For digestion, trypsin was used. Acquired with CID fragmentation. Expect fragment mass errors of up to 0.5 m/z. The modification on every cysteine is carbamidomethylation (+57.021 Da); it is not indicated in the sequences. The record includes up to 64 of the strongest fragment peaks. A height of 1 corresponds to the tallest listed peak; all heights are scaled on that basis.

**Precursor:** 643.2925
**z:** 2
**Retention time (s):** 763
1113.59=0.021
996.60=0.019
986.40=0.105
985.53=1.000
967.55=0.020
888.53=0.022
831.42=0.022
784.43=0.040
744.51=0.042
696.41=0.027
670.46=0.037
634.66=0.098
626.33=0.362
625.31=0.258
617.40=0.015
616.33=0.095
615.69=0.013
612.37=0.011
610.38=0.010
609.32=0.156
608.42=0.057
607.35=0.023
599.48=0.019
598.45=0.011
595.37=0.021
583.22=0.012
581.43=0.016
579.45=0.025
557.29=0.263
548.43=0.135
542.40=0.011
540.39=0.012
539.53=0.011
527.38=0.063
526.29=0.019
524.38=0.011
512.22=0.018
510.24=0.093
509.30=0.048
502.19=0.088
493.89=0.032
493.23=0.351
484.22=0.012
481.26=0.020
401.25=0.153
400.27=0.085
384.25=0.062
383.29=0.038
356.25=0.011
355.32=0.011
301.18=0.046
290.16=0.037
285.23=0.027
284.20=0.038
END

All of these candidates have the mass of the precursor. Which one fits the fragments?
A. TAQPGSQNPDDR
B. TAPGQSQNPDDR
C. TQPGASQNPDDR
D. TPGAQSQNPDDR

Chosen: A (TAQPGSQNPDDR). Counting the matched b and y ions gives 15 for A, 11 for B, 10 for C and 9 for D.

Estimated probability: 99%
Fragment matches: 284.20 (b3-NH3), 290.16 (y2), 301.18 (b3), 493.23 (y9 2+), 502.19 (y4), 548.43 (y10-H2O 2+), 557.29 (y10 2+), 616.33 (y5), 617.40 (y5 isotope), 634.66 (precursor-H2O 2+), 670.46 (b7), 744.51 (y6), 784.43 (b8), 831.42 (y7), 888.53 (y8), 967.55 (y9-H2O), 985.53 (y9), 986.40 (y9 isotope), 1113.59 (y10)